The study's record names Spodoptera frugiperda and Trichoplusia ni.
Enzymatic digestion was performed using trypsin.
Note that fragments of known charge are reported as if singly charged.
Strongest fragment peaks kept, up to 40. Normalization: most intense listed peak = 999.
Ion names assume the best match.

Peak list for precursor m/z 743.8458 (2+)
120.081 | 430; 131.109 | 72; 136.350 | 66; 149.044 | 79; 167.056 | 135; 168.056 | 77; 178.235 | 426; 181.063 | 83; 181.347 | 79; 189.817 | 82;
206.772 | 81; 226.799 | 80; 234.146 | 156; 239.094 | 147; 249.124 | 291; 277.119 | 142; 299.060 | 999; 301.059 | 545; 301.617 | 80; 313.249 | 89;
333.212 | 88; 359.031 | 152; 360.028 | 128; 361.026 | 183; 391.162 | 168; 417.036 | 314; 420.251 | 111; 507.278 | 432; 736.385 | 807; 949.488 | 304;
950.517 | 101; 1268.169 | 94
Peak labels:
F immonium 120.081
y2 234.146
a2 249.124
b2 277.119
y3 333.212
b3 391.162
y4 420.251
y5 507.278
y7 736.385
y9 949.488
Proposed peptide: FENM(ox)NVTQSSVSK 0.99
Modified residues: oxidation on M4
Theoretical neutral mass: 1485.6770 Da
Precursor error: +0.1 ppm
Share of listed intensity explained: 42%
Taxon: Trichoplusia ni
Stretches of unproven order: F1-E2, N5-V6, T7-Q8, S12-K13